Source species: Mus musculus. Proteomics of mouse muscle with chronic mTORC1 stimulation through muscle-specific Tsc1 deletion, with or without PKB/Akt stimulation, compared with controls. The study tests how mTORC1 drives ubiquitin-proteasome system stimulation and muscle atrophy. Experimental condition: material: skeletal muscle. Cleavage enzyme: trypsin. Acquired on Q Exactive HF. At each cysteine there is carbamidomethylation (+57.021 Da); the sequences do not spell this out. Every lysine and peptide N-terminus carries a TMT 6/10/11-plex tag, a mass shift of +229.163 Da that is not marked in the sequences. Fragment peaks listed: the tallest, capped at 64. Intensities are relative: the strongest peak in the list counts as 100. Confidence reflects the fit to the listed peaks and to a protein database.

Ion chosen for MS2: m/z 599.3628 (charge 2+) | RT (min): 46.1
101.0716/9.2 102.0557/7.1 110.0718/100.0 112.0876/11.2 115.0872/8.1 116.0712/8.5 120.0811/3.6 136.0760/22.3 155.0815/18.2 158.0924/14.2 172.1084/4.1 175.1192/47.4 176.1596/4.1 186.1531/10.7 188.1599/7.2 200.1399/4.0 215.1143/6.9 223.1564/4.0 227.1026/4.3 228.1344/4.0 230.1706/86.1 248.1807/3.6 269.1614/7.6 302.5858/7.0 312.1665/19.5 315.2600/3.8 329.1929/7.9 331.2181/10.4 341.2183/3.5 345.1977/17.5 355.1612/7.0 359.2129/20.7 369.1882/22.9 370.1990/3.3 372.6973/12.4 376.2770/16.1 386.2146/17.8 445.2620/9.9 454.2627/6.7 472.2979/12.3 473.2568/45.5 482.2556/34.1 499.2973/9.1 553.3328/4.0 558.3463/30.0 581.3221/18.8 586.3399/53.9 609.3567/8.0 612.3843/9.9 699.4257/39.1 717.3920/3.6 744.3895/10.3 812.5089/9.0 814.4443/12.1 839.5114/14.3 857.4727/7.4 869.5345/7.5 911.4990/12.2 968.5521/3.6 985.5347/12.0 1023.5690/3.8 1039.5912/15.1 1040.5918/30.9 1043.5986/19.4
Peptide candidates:
1) ENILLGPGR 0.50
2) ENIILGPGR 0.50
These differ only by I and L, which have the same mass.
Measured neutral mass: 1196.711 Da
Annotation (first sequence): 175.1192 is y1, 329.1929 is y3, 386.2146 is y4, 499.2973 is y5, 612.3843 is y6, 839.5114 is y8, 359.2129 is b1, 473.2568 is b2, 586.3399 is b3, 699.4257 is b4, 812.5089 is b5, 869.5345 is b6, 158.0924 is y1-NH3, 215.1143 is y2-NH3, 312.1665 is y3-NH3, 369.1882 is y4-NH3, 331.2181 is a1, 445.2620 is a2, 558.3463 is a3, 341.2183 is internal NIL, 102.0557 is immonium E, 112.0876 is immonium R-NH3, 230.1706 is cleaved tag
Another precursor seems to contribute: DHVYLQLHHLPPEQLATR, charge 4, m/z 599.83; its peaks: 482.2556 is b2, 581.3221 is b3, 717.3920 is y6, 744.3895 is b4, 814.4443 is y7, 857.4727 is b5, 911.4990 is y8, 985.5347 is b6